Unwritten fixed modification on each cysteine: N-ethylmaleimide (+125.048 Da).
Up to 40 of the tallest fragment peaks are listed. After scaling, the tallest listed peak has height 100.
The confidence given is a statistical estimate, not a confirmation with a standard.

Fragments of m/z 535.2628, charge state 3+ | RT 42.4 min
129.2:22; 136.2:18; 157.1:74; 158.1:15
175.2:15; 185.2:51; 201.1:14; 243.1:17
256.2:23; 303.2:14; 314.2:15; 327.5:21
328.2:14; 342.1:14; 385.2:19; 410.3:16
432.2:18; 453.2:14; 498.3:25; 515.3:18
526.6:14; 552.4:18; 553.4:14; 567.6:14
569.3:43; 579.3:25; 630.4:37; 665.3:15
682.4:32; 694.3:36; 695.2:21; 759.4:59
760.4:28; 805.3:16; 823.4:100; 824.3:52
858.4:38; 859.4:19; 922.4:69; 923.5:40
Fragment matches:
| m/z | ion |
|---|---|
| 157.1 | a2 or y1-H2O |
| 175.2 | y1 |
| 185.2 | b2 |
| 256.2 | b3 |
| 303.2 | y2 |
| 342.1 | b7(2+) |
| 432.2 | y3 |
| 552.4 | b6-NH3 |
| 569.3 | b6 |
| 579.3 | y4 |
| 630.4 | y10-H2O(2+) |
| 682.4 | b7 |
| 694.3 | y5 |
| 695.2 | y5 iso1 |
| 805.3 | y6-H2O |
| 823.4 | y6 |
| 824.3 | y6 iso1 |
| 922.4 | y7 |
| 923.5 | y7 iso1 |
Matches:
1. ALAAQNIVEDM(ox)EQR, very high, 99%
Mods: oxidation on M11
Chemical formula: C65H110N20O25S
Intensity explained: 62%
Stretches of unproven order: A1-L2, A4-N6

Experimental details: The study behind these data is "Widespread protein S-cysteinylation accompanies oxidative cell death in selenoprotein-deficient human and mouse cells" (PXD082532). Species listed for the study: Homo sapiens and Mus musculus. Proteins were digested with trypsin. Instrument and fragmentation method: Orbitrap Fusion Lumos, HCD. Expect fragment mass errors of up to 0.5 m/z.